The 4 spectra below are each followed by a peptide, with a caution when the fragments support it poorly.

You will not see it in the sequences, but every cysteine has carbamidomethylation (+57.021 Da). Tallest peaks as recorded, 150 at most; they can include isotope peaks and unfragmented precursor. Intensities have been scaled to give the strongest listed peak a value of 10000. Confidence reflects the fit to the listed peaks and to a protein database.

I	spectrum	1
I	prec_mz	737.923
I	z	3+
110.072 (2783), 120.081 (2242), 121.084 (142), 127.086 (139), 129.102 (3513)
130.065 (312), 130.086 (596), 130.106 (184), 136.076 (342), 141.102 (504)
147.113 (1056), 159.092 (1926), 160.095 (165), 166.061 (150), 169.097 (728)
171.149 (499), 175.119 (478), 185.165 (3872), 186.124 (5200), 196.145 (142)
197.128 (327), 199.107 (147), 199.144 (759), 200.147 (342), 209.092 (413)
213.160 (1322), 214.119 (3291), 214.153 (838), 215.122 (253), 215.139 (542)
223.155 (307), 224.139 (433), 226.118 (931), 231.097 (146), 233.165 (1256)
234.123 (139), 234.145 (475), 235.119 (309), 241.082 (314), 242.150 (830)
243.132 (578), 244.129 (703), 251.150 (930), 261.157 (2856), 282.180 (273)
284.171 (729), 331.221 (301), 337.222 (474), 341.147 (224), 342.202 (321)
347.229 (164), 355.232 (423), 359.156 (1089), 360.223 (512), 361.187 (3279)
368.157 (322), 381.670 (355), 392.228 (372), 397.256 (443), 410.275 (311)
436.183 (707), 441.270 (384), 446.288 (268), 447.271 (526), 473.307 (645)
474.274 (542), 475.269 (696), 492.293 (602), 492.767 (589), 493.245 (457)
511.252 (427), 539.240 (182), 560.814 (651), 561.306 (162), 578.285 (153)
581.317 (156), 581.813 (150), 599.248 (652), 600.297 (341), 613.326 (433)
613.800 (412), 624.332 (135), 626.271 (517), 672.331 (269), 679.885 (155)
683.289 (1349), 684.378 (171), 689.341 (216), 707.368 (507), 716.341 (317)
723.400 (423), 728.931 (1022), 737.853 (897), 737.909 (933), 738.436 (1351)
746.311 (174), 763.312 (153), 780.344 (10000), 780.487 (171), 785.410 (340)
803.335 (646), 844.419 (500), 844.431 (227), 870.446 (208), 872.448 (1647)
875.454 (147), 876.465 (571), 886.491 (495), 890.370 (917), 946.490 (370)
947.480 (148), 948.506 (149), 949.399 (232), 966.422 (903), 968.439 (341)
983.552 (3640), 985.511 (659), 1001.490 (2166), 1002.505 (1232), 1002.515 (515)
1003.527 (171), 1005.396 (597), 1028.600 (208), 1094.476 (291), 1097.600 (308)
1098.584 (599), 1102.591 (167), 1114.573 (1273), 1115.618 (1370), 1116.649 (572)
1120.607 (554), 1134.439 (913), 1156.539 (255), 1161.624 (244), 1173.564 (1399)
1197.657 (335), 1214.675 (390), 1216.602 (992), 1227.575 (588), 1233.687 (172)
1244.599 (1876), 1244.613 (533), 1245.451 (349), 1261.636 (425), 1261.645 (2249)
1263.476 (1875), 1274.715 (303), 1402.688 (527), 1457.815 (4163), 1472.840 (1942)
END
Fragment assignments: no assignments
Assignment: no confident match

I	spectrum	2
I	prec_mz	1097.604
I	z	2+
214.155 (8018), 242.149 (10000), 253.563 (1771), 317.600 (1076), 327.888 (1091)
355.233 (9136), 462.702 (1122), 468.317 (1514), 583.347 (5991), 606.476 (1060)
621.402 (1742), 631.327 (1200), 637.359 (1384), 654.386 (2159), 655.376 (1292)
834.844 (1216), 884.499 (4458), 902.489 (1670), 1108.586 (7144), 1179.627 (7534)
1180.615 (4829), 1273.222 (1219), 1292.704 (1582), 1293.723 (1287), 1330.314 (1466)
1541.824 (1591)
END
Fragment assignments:
ion	m/z
y7	902.489
b10	1179.627
b11 +L	1292.704
b8-H2O	884.499
Assignment: FAKNLQLSYNLRDELTIR
Certainty: 0.45

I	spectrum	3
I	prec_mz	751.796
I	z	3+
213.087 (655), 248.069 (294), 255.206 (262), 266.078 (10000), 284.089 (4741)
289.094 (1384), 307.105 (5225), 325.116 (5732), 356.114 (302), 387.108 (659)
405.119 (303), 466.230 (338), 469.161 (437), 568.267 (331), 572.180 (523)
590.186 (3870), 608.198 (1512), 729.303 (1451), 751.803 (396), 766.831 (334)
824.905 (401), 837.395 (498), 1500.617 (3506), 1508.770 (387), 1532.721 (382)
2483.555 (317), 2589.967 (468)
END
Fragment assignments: no assignments
Assignment: unassigned

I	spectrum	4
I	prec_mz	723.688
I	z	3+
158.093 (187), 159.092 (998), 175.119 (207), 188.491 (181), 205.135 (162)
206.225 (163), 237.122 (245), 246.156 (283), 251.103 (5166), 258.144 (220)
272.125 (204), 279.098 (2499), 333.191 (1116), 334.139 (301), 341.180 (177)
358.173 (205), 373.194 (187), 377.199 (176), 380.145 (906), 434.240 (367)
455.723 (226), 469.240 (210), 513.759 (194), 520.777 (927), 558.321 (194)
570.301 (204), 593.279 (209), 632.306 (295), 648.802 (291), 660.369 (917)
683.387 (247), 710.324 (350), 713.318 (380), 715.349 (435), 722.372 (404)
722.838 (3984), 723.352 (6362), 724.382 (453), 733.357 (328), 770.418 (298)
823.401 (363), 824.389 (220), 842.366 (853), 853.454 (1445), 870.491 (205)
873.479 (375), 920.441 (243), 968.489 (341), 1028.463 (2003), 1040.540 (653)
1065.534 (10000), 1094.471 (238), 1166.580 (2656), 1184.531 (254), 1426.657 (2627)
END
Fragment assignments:
ion	m/z
y1 +R	175.119
y6	660.369
y8 +NV	873.479
b6	710.324
b7 +I	823.401
b8²⁺ +S	455.723
b11²⁺ +EEQ	648.802
y1-NH3	158.093
b3-H2O	377.199
Assignment: HRTADEISEEQNVDVASLR
Certainty: 0.85
Calculated mass: 2168.0458 Da

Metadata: Origin (species): Nematostella vectensis. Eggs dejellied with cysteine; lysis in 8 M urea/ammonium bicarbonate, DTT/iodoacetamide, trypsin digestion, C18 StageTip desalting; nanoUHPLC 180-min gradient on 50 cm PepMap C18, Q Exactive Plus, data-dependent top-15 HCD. Enzyme used for proteolysis: trypsin. Peaks come from MaxQuant's processed lists, in which most multiply charged fragments are given as 1+.